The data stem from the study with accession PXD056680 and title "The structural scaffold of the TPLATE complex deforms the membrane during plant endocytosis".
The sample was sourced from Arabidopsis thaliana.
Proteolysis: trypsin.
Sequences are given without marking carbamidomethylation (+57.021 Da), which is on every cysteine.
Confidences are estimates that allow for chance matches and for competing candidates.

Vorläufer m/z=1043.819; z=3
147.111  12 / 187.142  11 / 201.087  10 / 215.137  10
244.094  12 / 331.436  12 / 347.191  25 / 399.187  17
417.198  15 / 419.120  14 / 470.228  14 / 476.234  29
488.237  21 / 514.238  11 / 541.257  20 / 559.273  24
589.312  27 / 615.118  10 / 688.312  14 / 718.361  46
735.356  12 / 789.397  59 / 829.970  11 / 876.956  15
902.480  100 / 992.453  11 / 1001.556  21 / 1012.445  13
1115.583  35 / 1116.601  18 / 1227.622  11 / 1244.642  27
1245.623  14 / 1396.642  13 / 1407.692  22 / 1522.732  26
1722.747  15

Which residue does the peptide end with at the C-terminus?
Lysine, K.

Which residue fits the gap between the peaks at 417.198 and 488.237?
A gap of 71.039 fits alanine (A), residue mass 71.037.

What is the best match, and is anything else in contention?
SDLTAAESSLCEETLDYENVLAEIEAEK
Probability: 99%
Alternative assignments: none

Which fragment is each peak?
147.11 y1, 187.14 internal-LT-28, 201.09 internal-AE, 215.14 internal-LT, 244.09 internal-EN, 347.19 y3, 399.19 b4-18, 417.20 b4, 419.12 internal-CEE, 470.23 b5-18, 476.23 y4, 488.24 b5, 541.26 b6-18, 559.27 b6, 589.31 y5, 688.31 b7, 718.36 y6, 789.40 y7, 902.48 y8, 1001.56 y9, 1115.58 y10, 1227.62 y11-17, 1244.64 y11, 1407.69 y12, 1522.73 y13, 1722.75 b16

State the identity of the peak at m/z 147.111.
The peak at m/z 147.111 is assigned to y1, which represents the last residue (K), charge 1+.